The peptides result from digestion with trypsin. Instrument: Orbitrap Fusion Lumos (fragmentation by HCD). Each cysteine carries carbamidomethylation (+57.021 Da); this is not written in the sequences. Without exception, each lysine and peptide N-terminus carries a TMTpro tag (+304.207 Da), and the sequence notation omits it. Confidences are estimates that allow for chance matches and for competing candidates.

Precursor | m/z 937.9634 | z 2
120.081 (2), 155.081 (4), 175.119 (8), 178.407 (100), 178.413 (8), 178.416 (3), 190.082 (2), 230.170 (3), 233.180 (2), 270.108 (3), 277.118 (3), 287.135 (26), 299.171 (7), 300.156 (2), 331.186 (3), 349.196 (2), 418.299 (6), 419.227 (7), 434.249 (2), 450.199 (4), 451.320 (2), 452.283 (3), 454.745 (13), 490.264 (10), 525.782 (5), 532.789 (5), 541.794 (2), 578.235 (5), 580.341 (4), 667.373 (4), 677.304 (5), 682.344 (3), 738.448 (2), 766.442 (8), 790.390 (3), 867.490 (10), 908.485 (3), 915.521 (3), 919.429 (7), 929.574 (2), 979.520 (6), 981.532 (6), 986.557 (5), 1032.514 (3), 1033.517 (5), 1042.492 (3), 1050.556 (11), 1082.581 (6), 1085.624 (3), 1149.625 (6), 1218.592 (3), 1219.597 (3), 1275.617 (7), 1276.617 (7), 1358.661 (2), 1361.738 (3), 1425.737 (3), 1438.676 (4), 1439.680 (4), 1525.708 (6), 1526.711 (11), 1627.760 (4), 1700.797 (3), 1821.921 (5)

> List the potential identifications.
IGTGM(ox)GAAAVFEYPGN, 0.99

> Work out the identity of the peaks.
120.081 Imm-F; 190.082 y2+; 270.108 y3-NH3+; 287.135 y3+; 418.299 b1+; 450.199 y4+; 908.485 b7+; 915.521 b8-CH4SO+; 979.520 b8+; 986.557 b9-CH4SO+; 1050.556 b9+; 1085.624 b10-CH4SO+; 1149.625 b10+; 1361.738 b12-CH4SO+; 1425.737 b12+

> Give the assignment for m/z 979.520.
For m/z 979.520, the assignment is b8+: the first 8 residues (IGTGMGAA), charge 1+.

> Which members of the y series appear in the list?
y2, y3 and y4.